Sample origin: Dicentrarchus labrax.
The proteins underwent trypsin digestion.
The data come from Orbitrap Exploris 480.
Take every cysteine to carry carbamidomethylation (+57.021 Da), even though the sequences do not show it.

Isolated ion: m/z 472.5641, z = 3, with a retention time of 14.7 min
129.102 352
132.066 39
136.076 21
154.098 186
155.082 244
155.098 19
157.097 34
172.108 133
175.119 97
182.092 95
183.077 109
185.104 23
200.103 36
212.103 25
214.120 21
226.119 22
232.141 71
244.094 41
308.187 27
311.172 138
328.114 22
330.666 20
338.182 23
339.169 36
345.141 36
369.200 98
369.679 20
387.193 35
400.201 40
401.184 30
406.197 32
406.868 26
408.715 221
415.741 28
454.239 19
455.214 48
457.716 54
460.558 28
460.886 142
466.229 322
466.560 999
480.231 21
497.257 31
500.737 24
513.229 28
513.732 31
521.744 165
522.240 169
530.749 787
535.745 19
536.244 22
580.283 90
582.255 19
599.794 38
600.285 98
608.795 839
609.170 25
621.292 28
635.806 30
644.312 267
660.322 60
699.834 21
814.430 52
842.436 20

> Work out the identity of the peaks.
{"p-H2O(3+)": 466.560, "y10(2+)": 608.795, "y8(2+)": 530.749, "int(GV-CO)": 129.102, "y7(2+)": 466.229, "y11(2+)": 644.312, "y6(2+)": 408.715, "y8-NH3(2+)": 522.240, "y8-H2O(2+)": 521.744, "a2": 172.108, "b2-NH3": 183.077, "y10-NH3(2+)": 600.285, "y3": 369.200, "y1": 175.119, "b2-H2O": 182.092, "y9(2+)": 580.283, "y2": 232.141, "y5": 660.322, "y7-NH3(2+)": 457.716, "y6-NH3(2+)": 400.201, "y10-H2O(2+)": 599.794, "b4-NH3": 339.169, "b2": 200.103, "y9(3+)": 387.193, "int(GV)": 157.097, "y10(3+)": 406.197, "y4": 497.257, "y11-NH3(2+)": 635.806, "b11(2+)": 621.292, "b4-H2O": 338.182, "y3(2+)": 185.104, "y4-NH3": 480.231, "imm. Y": 136.076, "b7-H2O(2+)": 369.679, "y5(2+)": 330.666, "b6-H2O": 582.255}

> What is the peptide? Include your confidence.
QAGVEDRYQHGR - firm